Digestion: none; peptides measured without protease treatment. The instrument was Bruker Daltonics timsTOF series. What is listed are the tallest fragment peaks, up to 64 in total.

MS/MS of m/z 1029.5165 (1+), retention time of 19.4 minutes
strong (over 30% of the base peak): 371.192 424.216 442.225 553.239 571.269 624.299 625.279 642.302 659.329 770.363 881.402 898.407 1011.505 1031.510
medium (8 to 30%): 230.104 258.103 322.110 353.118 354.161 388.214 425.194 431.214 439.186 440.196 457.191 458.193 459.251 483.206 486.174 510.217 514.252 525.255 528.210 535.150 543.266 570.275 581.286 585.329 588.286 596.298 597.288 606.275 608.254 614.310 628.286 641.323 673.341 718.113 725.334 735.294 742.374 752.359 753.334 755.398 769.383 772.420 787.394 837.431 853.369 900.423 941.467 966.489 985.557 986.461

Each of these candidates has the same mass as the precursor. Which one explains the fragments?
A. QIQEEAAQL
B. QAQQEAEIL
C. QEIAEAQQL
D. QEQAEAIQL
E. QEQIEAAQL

(C)
Per candidate, the matched b and y ions number 3 for A, 1 for B, 12 for C, 5 for D and 5 for E.

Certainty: firm, 99%
Fragment matches: 230.104 is a2; 258.103 is b2; 371.192 is b3; 388.214 is y3; 424.216 is b4-H2O; 425.194 is b4-NH3; 442.225 is b4; 459.251 is y4; 543.266 is a5; 553.239 is b5-H2O; 570.275 is y5-H2O; 571.269 is b5; 588.286 is y5; 614.310 is a6; 624.299 is b6-H2O; 625.279 is b6-NH3; 641.323 is y6-H2O; 642.302 is b6; 659.329 is y6; 742.374 is a7; 752.359 is b7-H2O; 753.334 is b7-NH3; 755.398 is y7-NH3; 770.363 is b7; 772.420 is y7; 881.402 is b8-NH3; 898.407 is b8; 1011.505 is prec-H2O